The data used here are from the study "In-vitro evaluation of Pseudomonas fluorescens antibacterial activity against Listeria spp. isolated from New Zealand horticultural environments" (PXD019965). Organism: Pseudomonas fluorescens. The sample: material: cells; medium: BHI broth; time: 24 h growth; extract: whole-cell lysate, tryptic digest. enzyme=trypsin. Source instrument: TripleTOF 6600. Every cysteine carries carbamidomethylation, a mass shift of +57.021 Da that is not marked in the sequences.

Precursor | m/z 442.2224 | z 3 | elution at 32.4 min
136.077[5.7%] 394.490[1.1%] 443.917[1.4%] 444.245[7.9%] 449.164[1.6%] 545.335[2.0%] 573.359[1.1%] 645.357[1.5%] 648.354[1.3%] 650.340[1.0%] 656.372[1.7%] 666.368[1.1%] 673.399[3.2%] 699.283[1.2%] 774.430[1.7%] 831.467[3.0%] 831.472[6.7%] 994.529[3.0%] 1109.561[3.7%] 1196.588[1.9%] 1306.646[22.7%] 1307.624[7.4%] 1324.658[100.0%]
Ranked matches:
1. QSDYGTQLREK: good
Elemental formula: C55H89N17O21
Theoretical neutral mass: 1323.6419 Da
Mass error: +2.6 ppm
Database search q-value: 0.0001
From protein: Small ribosomal subunit protein uS4 (rpsD, Q3K611)
Precursor neutral mass: 1323.645 Da
Residues the ladder does not order: G5-T6, L8-K11
Peak annotations:
136.08	imm. Y
545.34	y4
656.37	y5-NH3
673.40	y5
831.47	y7
994.53	y8
1109.56	y9
1196.59	y10